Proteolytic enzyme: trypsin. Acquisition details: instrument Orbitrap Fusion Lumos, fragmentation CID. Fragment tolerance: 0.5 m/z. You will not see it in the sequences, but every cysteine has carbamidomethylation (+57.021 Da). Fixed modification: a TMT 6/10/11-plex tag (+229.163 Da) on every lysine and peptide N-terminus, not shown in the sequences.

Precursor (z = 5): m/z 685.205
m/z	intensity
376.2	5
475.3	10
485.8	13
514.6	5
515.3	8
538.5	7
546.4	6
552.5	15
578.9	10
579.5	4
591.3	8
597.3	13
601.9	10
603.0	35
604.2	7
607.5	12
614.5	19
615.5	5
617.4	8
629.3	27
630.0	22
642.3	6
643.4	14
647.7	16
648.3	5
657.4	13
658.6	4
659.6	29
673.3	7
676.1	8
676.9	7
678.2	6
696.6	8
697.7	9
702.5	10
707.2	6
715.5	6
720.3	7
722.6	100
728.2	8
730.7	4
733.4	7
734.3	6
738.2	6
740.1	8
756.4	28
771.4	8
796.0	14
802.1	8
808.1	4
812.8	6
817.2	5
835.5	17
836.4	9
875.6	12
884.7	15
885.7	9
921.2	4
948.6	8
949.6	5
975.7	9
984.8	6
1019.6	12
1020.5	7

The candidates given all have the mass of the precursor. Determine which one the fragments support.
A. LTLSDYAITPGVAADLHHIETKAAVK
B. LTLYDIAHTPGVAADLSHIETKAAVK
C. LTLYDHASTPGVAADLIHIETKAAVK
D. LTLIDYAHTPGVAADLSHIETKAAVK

Answer: B
For the b and y ions, the match counts are 16 for A, 30 for B, 17 for C and 28 for D.

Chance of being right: 99%
Interpreted peaks: y1 (376.2), y2 (475.3), y3 (546.4), y4 (617.4), y7 2+ (603.0), y8 2+ (659.6), y9 2+ (728.2), y10 2+ (771.4), y13 2+ (921.2), y13 3+ (614.5), y17 3+ (722.6), y19 3+ (802.1), b4 (720.3), b5 (835.5), b6 (948.6), b7 (1019.6), b8 2+ (578.9), b9 2+ (629.3), b15 2+ (884.7), b15-H2O 2+ (875.6), b17-H2O 2+ (975.7), b4-H2O or b18 3+ (702.5), y18 3+ or b12 2+ (756.4), b5 iso1 (836.4), b6 iso1 (949.6), b7 iso1 (1020.5)